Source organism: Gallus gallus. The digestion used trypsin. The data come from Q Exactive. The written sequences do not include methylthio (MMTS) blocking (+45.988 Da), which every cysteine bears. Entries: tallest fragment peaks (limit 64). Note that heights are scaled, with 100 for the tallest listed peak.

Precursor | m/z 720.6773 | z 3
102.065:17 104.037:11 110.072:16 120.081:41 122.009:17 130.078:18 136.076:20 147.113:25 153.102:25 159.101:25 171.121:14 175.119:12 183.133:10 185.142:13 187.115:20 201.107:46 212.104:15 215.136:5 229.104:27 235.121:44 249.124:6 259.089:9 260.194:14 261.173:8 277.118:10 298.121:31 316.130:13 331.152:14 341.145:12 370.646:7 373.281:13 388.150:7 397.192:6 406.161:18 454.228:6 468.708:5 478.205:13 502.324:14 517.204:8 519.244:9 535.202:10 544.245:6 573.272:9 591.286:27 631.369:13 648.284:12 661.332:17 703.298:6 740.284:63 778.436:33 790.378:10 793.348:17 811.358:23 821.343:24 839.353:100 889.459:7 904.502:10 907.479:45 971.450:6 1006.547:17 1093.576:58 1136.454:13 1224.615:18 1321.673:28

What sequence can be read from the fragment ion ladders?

Precursor neutral mass is 2159.010 Da (m/z 720.6773, charge state 3+).

From the C-terminus, the y series, with water plus one proton (19.018) as its origin:
y1 147.113: +128.095 = K
y2 260.194: +113.081 = L/I
y3 373.281: +113.087 = L/I
y4 502.324: +129.043 = E
y5 631.369: +129.045 = E
y6 778.436: +147.067 = F
y7 907.479: +129.043 = E
y8 1006.547: +99.068 = V
y9 1093.576: +87.029 = S
y10 1224.615: +131.039 = M
y11 1321.673: +97.058 = P
Taking the last y ion from MH+ leaves 838.34 = a gap, left open

Take a proton (1.007) as the start and read the b series from the N-terminus:
b2 235.121: +234.114 = a mass that would fit A + Y, or F + S, or H + P
b4 478.205: +243.084 = a mass that would fit D + Q, or E + N, or G + W
b5 591.286: +113.081 = L/I
b6 740.284: +148.998 = C(+45.99)
b7 839.353: +99.069 = V

That gives [234.114][243.084]LCVPMSVEFEELLK; these steps do not settle the rest. I and L are not distinguished.

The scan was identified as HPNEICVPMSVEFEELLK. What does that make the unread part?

The gap of 234.114 is HP, calculated 234.112.
The gap of 243.084 is NE, calculated 243.086.
Total: 2159.010 Da calculated, 2159.010 Da from the precursor.

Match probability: 99%
Fragment annotation:
mz,ion
147.113,y1+
260.194,y2+
373.281,y3+
502.324,y4+
631.369,y5+
778.436,y6+
907.479,y7+
1006.547,y8+
1093.576,y9+
1224.615,y10+
1321.673,y11+
661.332,y11++
235.121,b2+
478.205,b4+
591.286,b5+
740.284,b6+
370.646,b6++
839.353,b7+
468.708,b8++
889.459,y7-H2O+
331.152,b3-H2O+
573.272,b5-H2O+
821.343,b7-H2O+
1136.454,b10-H2O+
811.358,a7+
212.104,int. PN
249.124,int. EF-CO
277.118,int. EF
298.121,int. PMS-H2O
316.130,int. PMS
341.145,int. PNE
388.150,int. EFE-H2O
406.161,int. EFE
454.228,int. PNEI
519.244,int. FEEL
535.202,int. EFEE
544.245,int. PMSVE
110.072,imm H
120.081,imm F